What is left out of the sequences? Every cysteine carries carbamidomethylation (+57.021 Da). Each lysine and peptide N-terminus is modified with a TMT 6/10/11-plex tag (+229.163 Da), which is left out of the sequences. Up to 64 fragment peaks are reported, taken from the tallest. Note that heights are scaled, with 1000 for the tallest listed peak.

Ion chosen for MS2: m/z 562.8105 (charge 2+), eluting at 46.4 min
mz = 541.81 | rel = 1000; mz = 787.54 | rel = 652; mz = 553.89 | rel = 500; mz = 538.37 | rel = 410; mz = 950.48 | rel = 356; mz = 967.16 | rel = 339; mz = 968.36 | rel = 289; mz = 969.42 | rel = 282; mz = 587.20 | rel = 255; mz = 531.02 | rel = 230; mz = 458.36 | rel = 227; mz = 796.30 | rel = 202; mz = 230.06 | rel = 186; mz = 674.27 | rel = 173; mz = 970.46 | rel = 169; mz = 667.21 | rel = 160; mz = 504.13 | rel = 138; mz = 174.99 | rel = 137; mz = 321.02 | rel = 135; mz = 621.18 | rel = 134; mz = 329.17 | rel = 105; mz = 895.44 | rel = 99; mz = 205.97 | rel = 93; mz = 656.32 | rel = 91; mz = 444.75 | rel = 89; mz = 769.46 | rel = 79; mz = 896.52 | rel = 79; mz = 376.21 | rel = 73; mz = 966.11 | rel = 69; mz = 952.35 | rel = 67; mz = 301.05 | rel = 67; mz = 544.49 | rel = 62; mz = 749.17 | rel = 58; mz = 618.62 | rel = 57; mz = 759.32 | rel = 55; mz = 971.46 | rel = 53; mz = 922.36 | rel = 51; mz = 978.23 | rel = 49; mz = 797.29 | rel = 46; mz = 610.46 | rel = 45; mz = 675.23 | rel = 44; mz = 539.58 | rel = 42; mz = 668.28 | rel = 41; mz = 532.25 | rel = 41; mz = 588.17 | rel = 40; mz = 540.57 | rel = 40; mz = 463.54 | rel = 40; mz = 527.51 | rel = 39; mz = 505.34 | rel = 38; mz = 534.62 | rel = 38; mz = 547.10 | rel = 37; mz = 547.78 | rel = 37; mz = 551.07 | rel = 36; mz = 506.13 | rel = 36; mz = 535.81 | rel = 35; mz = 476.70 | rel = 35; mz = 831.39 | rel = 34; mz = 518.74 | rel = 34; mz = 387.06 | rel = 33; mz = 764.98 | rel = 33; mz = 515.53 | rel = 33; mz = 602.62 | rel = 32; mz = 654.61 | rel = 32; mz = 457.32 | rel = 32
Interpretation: VEESIYR (prob. 99%)
Modified residues: only the fixed ones
Theoretical neutral mass: 1123.6076 Da
Error: -1.0 ppm
Explained intensity: 45%
Backbone bonds with an ion: 6 of 6
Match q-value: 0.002
Organism: Mus musculus
Observed mass: 1123.606 Da
Fragment ions: 174.99: y1 +R, 538.37: y4 +SIY, 667.21: y5 +E, 796.30: y6 +E, 329.17: b1 +V, 458.36: b2 +E, 587.20: b3 +E, 674.27: b4 +S, 787.54: b5 +I, 950.48: b6 +Y, 321.02: y2-NH3, 656.32: b4-H2O, 769.46: b5-H2O, 301.05: a1, 553.89: parent-H2O(2+), 588.17: b3+i, 668.28: y5+i, 675.23: b4+i, 797.29: y6+i

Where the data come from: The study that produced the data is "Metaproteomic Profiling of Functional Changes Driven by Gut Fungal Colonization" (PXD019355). The sample analysed here came from Mus musculus. Sample conditions: material: jejunal tissue. The peptides result from digestion with trypsin. Data were collected with CID fragmentation on Orbitrap Fusion Lumos. Expect fragment mass errors of up to 0.5 m/z.